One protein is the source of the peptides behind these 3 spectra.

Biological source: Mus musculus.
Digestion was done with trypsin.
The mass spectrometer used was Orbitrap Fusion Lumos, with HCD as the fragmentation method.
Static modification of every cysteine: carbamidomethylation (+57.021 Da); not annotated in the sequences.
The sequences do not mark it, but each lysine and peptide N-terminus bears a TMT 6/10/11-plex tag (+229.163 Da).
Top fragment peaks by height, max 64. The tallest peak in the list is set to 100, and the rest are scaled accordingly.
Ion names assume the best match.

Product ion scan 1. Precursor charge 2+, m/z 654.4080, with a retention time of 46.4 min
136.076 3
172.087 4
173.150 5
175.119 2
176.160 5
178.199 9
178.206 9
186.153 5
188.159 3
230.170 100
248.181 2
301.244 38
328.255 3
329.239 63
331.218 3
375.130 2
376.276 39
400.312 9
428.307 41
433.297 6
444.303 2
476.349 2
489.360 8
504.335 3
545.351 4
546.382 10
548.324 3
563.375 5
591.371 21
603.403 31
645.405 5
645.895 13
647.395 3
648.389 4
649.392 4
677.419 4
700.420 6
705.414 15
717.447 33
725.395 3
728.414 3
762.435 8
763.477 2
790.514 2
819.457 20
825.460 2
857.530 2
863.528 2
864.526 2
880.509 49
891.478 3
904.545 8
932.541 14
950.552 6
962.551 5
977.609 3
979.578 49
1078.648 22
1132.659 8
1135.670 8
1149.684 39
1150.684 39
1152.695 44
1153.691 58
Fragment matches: Y immonium (136.076); whole tag (230.170); a1 (301.244); b1 (329.239); y1 (376.276); a2 (400.312); b2 (428.307); y2 (489.360); y3 (546.382); a3 (563.375); b3 (591.371); y4 (603.403); precursor-H2O^2 (645.405); precursor-NH3^2 (645.895); a4 (677.419); y5-NH3 (700.420); b4 (705.414); y5 (717.447); b5 (762.435); b6 (819.457); y6 (880.509); a7 (904.545); b7 (932.541); y7-NH3 (962.551); y7 (979.578)
Possible sequences:
* VVYNGGIK: almost certain

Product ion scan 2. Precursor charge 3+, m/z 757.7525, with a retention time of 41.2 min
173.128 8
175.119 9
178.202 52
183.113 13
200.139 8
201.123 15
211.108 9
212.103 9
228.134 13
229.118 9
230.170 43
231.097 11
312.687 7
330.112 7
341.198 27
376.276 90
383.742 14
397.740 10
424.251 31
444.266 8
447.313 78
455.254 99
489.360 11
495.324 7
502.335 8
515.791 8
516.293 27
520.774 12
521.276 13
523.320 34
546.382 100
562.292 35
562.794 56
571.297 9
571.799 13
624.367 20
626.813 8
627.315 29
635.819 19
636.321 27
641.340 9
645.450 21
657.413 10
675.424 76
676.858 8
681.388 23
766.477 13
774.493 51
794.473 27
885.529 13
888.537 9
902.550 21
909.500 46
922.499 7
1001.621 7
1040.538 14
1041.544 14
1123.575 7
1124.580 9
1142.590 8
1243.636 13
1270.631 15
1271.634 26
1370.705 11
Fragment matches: int. VT-CO (173.128); int. VT-H2O (183.113); int. VQ-CO (200.139); int. VT (201.123); int. VQ (228.134); int. ID (229.118); whole tag (230.170); int. TE (231.097); b4^2 (312.687); b5^2 (341.198); y1 (376.276); b6^2 (397.740); b2 (424.251); y2 (447.313); b7^2 (455.254); a3 (495.324); b8^2 (520.774); b8^2 13C (521.276); b3 (523.320); y3 (546.382); b9-H2O^2 (562.292); b9^2 (571.297); b9^2 13C (571.799); b4 (624.367); b10-H2O^2 (626.813); b10^2 (635.819); b10^2 13C (636.321); y4-H2O (657.413); y4 (675.424); b5 (681.388); a6 (766.477); y5 (774.493); b6 (794.473); y6-NH3 (885.529); y6 (902.550); b7 (909.500); y7 (1001.621); b8 (1040.538); b8 13C (1041.544); b9-H2O (1123.575); b9-H2O 13C (1124.580); b10 (1270.631)
Possible sequences:
* GHVTGIDMTEVQVEVAK: almost certain

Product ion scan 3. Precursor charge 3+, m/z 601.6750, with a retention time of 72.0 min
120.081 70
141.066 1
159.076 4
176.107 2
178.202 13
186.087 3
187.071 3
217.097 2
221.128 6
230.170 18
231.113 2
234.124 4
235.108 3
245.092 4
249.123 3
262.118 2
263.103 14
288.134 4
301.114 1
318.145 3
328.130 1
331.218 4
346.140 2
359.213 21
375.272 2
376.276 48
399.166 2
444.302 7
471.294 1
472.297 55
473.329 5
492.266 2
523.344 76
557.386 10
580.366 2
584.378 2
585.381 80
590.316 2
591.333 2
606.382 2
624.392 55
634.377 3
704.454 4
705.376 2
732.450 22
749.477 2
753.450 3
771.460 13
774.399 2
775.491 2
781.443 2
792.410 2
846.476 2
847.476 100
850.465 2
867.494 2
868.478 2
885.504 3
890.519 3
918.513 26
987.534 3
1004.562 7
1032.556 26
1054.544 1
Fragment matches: F immonium (120.081); int. DA-CO (159.076); int. AN (186.087); int. DA (187.071); int. FT-CO (221.128); whole tag (230.170); int. FT-H2O (231.113); int. NF-CO (234.124); int. FD-CO (235.108); int. FT (249.123); int. NF (262.118); int. FD (263.103); int. DAN (301.114); a1 (331.218); b1 (359.213); y1 (376.276); a2 (444.302); b2 (472.297); y2 (523.344); a3 (557.386); b3 (585.381); y3-H2O (606.382); y3 (624.392); a4 (704.454); b4 (732.450); y4-H2O (753.450); y4 (771.460); b5 (847.476); y5-H2O (867.494); y5-NH3 (868.478); y5 (885.504); a6 (890.519); b6 (918.513); a7 (1004.562); b7 (1032.556); y7-NH3 (1054.544)
Possible sequences:
* ELIFDANFTFK: almost certain

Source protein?
Arsenite methyltransferase (As3mt, Q91WU5).

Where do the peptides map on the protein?
GHVTGIDMTEVQVEVAK (97-113), VVYNGGIK (274-281), ELIFDANFTFK (286-296).

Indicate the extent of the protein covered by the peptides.
Covered: 36 of 376 residues = 10%.